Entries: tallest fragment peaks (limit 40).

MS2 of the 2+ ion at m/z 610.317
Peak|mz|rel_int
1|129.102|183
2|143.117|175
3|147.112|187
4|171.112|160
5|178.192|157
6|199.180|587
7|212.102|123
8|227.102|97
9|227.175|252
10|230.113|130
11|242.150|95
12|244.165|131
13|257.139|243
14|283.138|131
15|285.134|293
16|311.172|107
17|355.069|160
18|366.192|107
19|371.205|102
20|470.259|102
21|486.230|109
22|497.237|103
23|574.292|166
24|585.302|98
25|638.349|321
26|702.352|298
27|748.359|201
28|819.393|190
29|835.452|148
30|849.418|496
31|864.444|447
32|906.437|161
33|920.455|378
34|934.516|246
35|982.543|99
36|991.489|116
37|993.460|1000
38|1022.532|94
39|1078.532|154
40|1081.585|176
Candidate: GLANPEPAPEPK, probability 0.99
PTMs: none
Calculated monoisotopic mass: 1218.6245 Da
Backbone bonds with an ion: 7 of 11
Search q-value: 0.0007
From protein: Protein transport protein Sec16A (SEC16A, O15027)
Residues: 2253-2264
Taxon: Homo sapiens
Precursor neutral mass: 1218.619 Da
Fragment annotation: 147.112: y_1+; 244.165: y_2+; 470.259: y_4+; 638.349: y_6+; 864.444: y_8+; 171.112: b_2+; 242.150: b_3+; 129.102: y_1-H2O+; 143.117: a_2+; 283.138: internal-ANP

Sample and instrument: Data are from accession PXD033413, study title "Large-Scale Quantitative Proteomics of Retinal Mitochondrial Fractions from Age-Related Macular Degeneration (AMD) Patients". Sample source (organism): Homo sapiens. Proteolytic enzyme: trypsin. Spectra were acquired on Orbitrap Fusion Lumos.